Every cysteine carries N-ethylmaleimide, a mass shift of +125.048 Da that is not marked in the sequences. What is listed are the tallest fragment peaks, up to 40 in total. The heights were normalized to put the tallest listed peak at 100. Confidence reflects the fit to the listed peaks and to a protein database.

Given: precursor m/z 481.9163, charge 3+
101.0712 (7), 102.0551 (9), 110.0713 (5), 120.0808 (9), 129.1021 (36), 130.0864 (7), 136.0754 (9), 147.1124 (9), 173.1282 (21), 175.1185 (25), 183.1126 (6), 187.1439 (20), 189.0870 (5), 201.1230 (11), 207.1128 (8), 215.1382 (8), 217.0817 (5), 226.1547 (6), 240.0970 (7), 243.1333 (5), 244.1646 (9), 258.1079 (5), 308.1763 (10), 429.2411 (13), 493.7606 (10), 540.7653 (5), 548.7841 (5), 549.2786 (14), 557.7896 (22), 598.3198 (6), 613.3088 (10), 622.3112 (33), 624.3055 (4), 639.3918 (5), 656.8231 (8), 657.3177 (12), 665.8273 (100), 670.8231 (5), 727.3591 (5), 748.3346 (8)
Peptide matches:
  LSEQELEFHRR [very high, 99%]
Formula: C62H98N20O20; Calculated monoisotopic mass: 1442.7266 Da; Mass error: +0.3 ppm; Matched intensity: 74%; Bond coverage: 7 of 10; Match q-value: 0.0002; Source protein: MICOS complex subunit Mic60 (Immt, Q3KR86); Protein positions: 469-479; Organism: Rattus norvegicus
Labelled peaks: y1 175.1185 | y4^2 308.1763 | y6^2 429.2411 | y7^2 493.7606 | y8^2 557.7896 | y9^2 622.3112 | y10^2 665.8273 | b2 201.1230 | y4-17 598.3198 | y5-17 727.3591 | y8-18^2 548.7841 | y8-17^2 549.2786 | y9-18^2 613.3088 | y10-18^2 656.8231 | y10-17^2 657.3177 | b2-18 183.1126 | a2 173.1282 | SE-28 internal 189.0870 | EL-28 internal 215.1382 | SE internal 217.0817 | EQ-18 internal 240.0970 | EL internal 243.1333 | EQ internal 258.1079 | imm(Q) 101.0712 | imm(E) 102.0551 | imm(H) 110.0713 | imm(F) 120.0808

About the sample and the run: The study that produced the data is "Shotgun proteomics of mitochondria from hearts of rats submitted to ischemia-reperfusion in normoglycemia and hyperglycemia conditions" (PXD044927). The sample material stems from Rattus norvegicus. The sample: material: cardiac mitochondria; treatment: ex vivo ischemia-reperfusion; medium: hyperglycemic Krebs-Henseleit buffer. Proteins were proteolysed with trypsin. Data were collected on Q Exactive HF.